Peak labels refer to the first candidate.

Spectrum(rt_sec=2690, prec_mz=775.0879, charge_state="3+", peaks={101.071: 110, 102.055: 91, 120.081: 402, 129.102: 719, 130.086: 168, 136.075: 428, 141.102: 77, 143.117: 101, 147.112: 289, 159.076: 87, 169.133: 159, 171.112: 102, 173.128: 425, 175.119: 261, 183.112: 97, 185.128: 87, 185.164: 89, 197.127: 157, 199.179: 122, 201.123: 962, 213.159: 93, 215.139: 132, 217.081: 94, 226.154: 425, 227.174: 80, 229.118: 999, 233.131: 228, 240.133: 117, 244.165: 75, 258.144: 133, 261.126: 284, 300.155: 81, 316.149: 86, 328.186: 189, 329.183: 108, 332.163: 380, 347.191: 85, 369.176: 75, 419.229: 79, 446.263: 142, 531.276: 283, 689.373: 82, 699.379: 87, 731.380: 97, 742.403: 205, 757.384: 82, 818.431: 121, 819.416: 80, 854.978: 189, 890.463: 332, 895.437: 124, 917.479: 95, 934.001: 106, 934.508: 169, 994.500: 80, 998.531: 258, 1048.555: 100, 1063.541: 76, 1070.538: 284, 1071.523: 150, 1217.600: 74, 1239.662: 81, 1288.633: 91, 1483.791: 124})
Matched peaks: y1 at 147.112, y3 at 347.191, y4 at 446.263, y6 at 689.373, y7 at 818.431, y8 at 917.479, y13 at 1483.791, y13²⁺ at 742.403, y15²⁺ at 854.978, y17²⁺ at 934.001, y18²⁺ at 998.531, b2 at 229.118, b3 at 328.186, y1-H2O at 129.102, y1-NH3 at 130.086, y2-H2O at 258.144, y3-H2O at 329.183, a2 at 201.123, int. VAE at 300.155, int. VES at 316.149, imm(Q) at 101.071, imm(E) at 102.055, y17²⁺ iso1 at 934.508
Top candidate: DLVESAPKPVLEQVEKDVAEK
Estimated probability: 99%
Mods: none
Theoretical neutral mass: 2322.2319 Da
Mass error: +4.3 ppm
Share of listed intensity explained: 45%
Bond coverage: 11 of 20
Observed mass: 2322.242 Da

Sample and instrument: Proteolysis: trypsin. Spectra from Q Exactive HF.